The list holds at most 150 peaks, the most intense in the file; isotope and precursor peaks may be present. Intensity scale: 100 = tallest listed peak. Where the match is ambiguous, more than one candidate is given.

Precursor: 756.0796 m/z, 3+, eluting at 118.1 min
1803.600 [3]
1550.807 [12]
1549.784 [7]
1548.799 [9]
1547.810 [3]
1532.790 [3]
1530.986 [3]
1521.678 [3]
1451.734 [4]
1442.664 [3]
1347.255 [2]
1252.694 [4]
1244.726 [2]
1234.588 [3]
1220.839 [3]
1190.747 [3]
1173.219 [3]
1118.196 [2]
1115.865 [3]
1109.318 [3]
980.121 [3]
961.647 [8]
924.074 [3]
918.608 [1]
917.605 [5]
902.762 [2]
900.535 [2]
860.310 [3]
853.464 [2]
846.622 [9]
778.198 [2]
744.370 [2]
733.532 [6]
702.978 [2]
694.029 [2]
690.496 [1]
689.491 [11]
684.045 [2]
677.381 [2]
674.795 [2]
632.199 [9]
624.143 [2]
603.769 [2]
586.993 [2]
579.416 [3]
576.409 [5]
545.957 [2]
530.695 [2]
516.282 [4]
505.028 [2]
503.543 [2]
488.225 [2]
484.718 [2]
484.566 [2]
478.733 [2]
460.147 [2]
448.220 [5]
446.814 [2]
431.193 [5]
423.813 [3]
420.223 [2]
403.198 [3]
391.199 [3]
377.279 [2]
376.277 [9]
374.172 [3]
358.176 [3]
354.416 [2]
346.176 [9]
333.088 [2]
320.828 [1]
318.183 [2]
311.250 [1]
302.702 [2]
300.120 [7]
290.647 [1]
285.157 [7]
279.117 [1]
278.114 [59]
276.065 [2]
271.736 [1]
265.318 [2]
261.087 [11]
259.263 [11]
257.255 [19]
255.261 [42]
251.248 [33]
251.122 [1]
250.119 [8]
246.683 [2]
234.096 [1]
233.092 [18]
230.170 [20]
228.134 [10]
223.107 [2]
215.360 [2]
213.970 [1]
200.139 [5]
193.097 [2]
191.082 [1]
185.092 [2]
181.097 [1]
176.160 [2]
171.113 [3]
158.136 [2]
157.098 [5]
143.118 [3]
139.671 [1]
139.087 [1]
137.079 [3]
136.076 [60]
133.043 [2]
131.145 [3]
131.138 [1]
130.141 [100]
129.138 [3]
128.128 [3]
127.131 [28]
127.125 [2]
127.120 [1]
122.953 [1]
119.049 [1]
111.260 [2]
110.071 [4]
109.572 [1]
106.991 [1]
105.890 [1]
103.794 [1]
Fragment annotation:
y1	376.277
y2	733.532
y3	846.622
y3^2	423.813
y4	961.647
y11^2	853.464
b2	278.114
b3	391.199
b4	448.220
b2-17	261.087
b3-17	374.172
b4-17	431.193
a2	250.119
a4	420.223
internal-NIG	285.157
internal-PSD	300.120
internal-DC(+57.02)G	333.088
internal-PSDC(+57.02)	460.147
internal-PSDC(+57.02)GD	632.199
imm C(cam)	133.043
imm Y	136.076
tag ion	230.170
reporter ion	127.120
reporter ion	127.125
reporter ion	127.131
reporter ion	128.128
reporter ion	129.138
reporter ion	130.141
reporter ion	131.138
reporter ion	131.145
imm Y iso1	137.079
a2 iso1	251.122
b2 iso1	279.117
y1 iso1	377.279
Leading candidate: YNIGIPSDC(+57.02)GDIDIK(+229.16)K(+229.16)
Chance of being right: 99%
Molecular formula: C94[13C]8H166N22[15N]2O31S; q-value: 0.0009; Precursor neutral mass: 2265.217 Da; Order taken from the database: Y1-N2, P6-I12

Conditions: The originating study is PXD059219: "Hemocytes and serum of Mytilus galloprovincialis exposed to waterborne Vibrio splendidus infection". Organism of origin: Mytilus galloprovincialis. The digesting enzyme was trypsin. Data were collected on LTQ Orbitrap Elite.